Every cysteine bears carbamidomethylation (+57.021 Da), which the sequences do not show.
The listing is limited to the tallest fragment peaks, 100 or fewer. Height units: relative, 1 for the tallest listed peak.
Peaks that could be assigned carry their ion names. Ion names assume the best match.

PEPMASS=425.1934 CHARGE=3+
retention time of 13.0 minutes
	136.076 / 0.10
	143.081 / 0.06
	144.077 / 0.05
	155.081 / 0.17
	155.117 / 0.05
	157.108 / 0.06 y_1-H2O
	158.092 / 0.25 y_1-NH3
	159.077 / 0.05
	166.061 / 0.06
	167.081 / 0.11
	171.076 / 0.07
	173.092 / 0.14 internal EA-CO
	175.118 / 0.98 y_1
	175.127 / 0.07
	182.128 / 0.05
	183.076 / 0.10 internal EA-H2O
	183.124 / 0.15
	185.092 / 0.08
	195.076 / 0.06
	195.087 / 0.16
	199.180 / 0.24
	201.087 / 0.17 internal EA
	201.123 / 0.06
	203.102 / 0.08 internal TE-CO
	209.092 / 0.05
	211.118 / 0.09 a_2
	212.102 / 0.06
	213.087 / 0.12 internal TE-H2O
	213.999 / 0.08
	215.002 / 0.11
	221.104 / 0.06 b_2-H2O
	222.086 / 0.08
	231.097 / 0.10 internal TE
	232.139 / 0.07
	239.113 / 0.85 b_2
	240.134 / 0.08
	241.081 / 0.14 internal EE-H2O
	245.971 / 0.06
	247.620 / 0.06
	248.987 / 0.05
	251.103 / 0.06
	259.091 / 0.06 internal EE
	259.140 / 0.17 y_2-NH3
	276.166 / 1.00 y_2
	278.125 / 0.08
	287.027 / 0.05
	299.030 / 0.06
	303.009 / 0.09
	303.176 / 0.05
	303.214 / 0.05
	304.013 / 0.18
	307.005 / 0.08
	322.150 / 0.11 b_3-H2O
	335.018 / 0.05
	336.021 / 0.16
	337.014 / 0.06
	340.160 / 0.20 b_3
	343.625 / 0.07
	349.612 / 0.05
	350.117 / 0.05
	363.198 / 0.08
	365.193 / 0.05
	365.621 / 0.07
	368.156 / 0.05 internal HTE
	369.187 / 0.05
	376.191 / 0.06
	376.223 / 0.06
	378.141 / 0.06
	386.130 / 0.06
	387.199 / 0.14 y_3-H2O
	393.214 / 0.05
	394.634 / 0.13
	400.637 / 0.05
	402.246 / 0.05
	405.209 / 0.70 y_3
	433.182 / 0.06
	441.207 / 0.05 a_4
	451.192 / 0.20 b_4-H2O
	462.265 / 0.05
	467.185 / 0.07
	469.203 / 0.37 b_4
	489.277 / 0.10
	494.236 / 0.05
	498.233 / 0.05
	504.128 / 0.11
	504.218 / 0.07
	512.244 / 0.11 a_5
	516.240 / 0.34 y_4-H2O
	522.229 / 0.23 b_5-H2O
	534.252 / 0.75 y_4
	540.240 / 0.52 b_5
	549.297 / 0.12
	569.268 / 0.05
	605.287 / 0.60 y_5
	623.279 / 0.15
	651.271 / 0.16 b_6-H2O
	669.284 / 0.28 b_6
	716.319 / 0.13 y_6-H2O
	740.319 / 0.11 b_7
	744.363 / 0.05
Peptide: THTEAEAEETR
Reliability: 0.99
Other possibilities: none found
Molecular formula: C50H80N16O23 | Calculated monoisotopic mass: 1272.5582 Da | Precursor mass error: +0.1 ppm | Matched intensity: 65% | Bonds covered: 9 of 10 | Protein: Neurofilament protein (NF220, Q25388) | Neutral mass: 1272.558 Da | Cleavage: one end was not made by the enzyme | Order not shown by the fragments: T1-H2

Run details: Species listed for the study: Homo sapiens and Doryteuthis pealeii. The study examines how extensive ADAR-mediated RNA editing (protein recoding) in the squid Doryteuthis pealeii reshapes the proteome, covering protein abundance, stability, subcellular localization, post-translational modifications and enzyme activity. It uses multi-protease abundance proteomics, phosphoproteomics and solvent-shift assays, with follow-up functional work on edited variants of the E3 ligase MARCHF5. The proteins underwent trypsin digestion. How were the spectra acquired? On Orbitrap Exploris 480, using HCD.